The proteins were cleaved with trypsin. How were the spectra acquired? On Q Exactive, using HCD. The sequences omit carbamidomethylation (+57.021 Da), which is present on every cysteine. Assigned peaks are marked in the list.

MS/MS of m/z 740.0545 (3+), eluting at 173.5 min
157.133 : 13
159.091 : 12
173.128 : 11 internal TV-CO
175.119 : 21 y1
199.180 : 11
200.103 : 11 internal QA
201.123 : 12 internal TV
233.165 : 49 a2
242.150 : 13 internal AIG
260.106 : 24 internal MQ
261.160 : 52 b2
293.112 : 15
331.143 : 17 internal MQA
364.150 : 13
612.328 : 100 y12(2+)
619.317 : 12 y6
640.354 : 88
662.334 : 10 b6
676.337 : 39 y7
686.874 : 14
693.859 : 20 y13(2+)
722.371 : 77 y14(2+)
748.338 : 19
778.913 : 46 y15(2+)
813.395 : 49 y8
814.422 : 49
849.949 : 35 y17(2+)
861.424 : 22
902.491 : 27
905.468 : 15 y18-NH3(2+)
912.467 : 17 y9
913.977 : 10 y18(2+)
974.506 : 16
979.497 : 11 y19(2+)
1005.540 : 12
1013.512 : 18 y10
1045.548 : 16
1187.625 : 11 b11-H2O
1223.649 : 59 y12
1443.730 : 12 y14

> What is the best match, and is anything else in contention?
FLMQAAIGYPLTVHGTGGQTR, probability 99%